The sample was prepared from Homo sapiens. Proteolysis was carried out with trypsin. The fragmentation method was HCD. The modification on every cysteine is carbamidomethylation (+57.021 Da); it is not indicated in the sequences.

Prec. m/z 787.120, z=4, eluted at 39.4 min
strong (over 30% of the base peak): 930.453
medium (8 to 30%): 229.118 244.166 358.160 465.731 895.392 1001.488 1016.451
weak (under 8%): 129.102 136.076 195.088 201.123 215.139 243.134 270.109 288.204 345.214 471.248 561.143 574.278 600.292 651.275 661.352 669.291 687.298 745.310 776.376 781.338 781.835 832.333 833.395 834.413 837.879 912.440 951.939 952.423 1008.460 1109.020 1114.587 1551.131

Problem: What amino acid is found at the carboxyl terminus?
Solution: Lysine (K).

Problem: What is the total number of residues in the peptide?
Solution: It contains 28 residues.

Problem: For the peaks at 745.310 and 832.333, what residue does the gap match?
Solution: Between the peaks lies a gap of 87.023, matching serine (S), for which the residue mass is 87.032.

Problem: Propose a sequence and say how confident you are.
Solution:
#1 ERENSESKEEDVEIDIELAPGDQTSTPK [very high]

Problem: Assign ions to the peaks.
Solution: y(1)-H2O at 129.10 | VE-CO internal at 201.12 | EI-CO internal at 215.14 | VE internal at 229.12 | EI internal at 243.13 | y(2) at 244.17 | PGD internal at 270.11 | y(3) at 345.21 | EID internal at 358.16 | y(9)^2 at 465.73 | EIDI internal at 471.25 | y(6) at 661.35 | b(6) at 745.31 | y(7) at 776.38 | b(13)^2 at 781.34 | b(7) at 832.33 | y(8) at 833.40 | b(14)^2 at 837.88 | b(15)^2 at 895.39 | y(9)-H2O at 912.44 | y(9) at 930.45 | b(16)^2 at 951.94 | y(10) at 1001.49 | b(17)^2 at 1016.45 | y(11) at 1114.59

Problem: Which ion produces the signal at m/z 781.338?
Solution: The signal at m/z 781.338 corresponds to b(13)^2, namely the first 13 residues (ERENSESKEEDVE), charge 2+.

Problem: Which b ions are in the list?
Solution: b6, b7, b13, b14, b15, b16 and b17.